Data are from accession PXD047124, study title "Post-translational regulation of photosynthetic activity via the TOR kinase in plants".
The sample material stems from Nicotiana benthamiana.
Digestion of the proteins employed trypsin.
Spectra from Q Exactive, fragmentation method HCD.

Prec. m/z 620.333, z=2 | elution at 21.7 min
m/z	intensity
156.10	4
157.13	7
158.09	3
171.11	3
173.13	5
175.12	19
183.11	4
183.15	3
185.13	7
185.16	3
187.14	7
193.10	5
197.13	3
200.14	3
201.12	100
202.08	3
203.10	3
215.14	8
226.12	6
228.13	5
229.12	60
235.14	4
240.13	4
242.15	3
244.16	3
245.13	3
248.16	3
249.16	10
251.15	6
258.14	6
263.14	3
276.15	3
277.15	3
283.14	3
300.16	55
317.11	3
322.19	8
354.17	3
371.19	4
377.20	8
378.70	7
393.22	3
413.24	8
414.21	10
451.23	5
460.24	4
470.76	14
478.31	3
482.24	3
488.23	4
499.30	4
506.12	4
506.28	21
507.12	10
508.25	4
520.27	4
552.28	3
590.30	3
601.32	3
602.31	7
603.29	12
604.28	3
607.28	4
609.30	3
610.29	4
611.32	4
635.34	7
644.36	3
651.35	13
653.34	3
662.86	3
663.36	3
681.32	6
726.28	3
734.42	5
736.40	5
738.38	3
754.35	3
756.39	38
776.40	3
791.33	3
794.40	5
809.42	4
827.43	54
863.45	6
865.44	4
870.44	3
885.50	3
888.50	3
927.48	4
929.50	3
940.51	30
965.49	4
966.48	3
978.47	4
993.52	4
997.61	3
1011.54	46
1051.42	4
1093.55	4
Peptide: DIALAHLETEK
Reliability: almost certain, 99%
Modified residues: none | Formula: C54H90N14O19 | Order taken from the database: D1-I2, H6-L7
What each peak is:
int(IA-CO) 157.13
int(IA) 185.13
a2 201.12
b2 229.12
int(HL) 251.15
y2-H2O 258.14
y2 276.15
b3 300.16
int(LAH) 322.19
y3 377.20
y6^2 378.70
int(ALAH) 393.22
b4 413.24
y7^2 414.21
int(AHLE) 451.23
y8^2 470.76
y4-H2O 488.23
y9^2 506.28
y5-H2O 601.32
parent-H2O^2 611.32
b7 734.42
y6-H2O 738.38
y6 756.39
y7-H2O 809.42
y7 827.43
b8 863.45
y8 940.51
y9 1011.54
b10 1093.55